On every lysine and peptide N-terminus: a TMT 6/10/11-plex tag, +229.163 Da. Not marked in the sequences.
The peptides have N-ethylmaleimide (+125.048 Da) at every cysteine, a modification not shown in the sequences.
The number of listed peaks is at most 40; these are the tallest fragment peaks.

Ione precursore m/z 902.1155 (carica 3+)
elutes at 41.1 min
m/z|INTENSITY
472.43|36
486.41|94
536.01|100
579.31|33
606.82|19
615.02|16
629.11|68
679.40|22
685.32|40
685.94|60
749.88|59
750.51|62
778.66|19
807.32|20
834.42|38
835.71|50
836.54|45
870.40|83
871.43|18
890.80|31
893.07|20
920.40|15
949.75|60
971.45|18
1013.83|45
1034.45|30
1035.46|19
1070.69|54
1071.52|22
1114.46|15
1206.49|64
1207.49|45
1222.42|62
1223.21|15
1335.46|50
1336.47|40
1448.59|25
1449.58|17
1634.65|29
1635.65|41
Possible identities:
  SYVPTGHVWLEGDNLQNSTDSR (0.99)
Modified residues: only the fixed ones; Bond coverage: 15 of 21; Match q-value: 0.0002; From protein: Mitochondrial inner membrane protease subunit 1 (Immp1l, Q9CQU8); Organism: Mus musculus; Stretches of unproven order: S1-V3, P4-G6, T19-D20, S21-R22
Annotation: 536.01 is b_8 2+, 486.41 is b_7 2+, 629.11 is b_9 2+, 1206.49 is y_11, 1222.42 is b_20 2+, 949.75 is b_15 2+, 749.88 is b_11 2+, 1070.69 is b_17 2+, 835.71 is b_13 2+, 1335.46 is y_12, 1013.83 is b_16 2+, 1207.49 is y_11 13C, 685.32 is b_10 2+, 1336.47 is y_12 13C, 834.42 is b_6, 579.31 is b_3, 1034.45 is y_9, 1634.65 is y_14, 1448.59 is y_13, 679.40 is y_6, 807.32 is y_7, 893.07 is b_14 2+, 778.66 is b_12 2+, 1035.46 is y_9 13C, 971.45 is b_7, 1449.58 is y_13 13C, 920.40 is y_8, 1114.46 is b_18 2+

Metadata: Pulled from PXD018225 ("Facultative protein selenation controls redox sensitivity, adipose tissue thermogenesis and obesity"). The sample originates from Mus musculus. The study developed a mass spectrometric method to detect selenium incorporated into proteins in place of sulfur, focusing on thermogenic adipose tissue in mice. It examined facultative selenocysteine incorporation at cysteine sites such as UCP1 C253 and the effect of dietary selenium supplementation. For digestion, trypsin was used. Recorded with CID fragmentation (instrument: LTQ Orbitrap Velos). The fragment scans are low resolution (about ±0.5 m/z).